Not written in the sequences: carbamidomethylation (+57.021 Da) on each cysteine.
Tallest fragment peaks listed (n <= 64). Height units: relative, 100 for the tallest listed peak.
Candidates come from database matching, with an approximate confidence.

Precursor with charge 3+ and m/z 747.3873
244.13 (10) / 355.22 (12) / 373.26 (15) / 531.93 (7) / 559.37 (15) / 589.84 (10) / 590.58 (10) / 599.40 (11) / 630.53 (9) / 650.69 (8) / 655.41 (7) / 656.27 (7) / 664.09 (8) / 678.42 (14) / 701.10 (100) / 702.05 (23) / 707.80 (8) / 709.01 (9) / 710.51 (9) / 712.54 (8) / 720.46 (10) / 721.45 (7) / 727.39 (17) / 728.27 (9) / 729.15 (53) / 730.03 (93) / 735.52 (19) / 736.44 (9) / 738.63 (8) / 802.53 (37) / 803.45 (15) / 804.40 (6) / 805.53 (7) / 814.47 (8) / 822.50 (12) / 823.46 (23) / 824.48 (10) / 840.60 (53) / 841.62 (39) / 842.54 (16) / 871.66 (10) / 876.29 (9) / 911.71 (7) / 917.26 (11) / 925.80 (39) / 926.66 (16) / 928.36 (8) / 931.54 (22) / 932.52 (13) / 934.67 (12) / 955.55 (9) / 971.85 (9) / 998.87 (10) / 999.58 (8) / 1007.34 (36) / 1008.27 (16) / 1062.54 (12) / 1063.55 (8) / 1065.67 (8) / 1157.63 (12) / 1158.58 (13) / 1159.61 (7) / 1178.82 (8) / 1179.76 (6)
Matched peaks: 244.13 = y(2), 373.26 = y(3), 559.37 = y(5), 630.53 = y(6), 802.53 = y(8), 931.54 = y(9), 1062.54 = y(10), 531.93 = y(10)++, 701.10 = y(13)++, 871.66 = y(16)++, 928.36 = y(17)++, 971.85 = y(18)++, 1007.34 = y(19)++, 840.60 = b(8), 1065.67 = b(10), 1178.82 = b(11), 589.84 = b(11)++, 655.41 = b(12)++, 934.67 = b(18)++, 1157.63 = y(11)-H2O, 1158.58 = y(11)-NH3, 822.50 = b(8)-H2O, 925.80 = b(18)-H2O++, 727.39 = b(7) or y(7)-H2O, 803.45 = y(8) isotope, 932.52 = y(9) isotope, 1159.61 = y(11)-NH3 isotope, 1179.76 = b(11) isotope
Best candidate: NIASLDLLPQLMEGDASVEPK
Match probability: 99%
Elemental formula: C97H162N24O34S
Precursor error: -0.2 ppm
Explained intensity: 49%
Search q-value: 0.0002
Protein match: MI domain-containing protein (CHLRE_12g529950v5, A0A2K3D4R1)
Measured neutral mass: 2239.140 Da
Order taken from the database: N1-I2, D6-L8, P9-Q10, G14-D15, S17-V18, P20-K21

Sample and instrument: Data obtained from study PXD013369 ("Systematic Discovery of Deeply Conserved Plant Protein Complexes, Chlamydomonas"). Taxon: Chlamydomonas reinhardtii. Sample conditions: run type: fraction series; strain: UTEX 2337 (cell wall-less); material: whole cells; extract: nuclear extract (CelLytic PN kit); method: size exclusion fractionation (BioSep-SEC-s4000), Orbitrap Fusion; fraction: 27. The digesting enzyme was trypsin. MS2 resolution: low (0.5 m/z tolerance).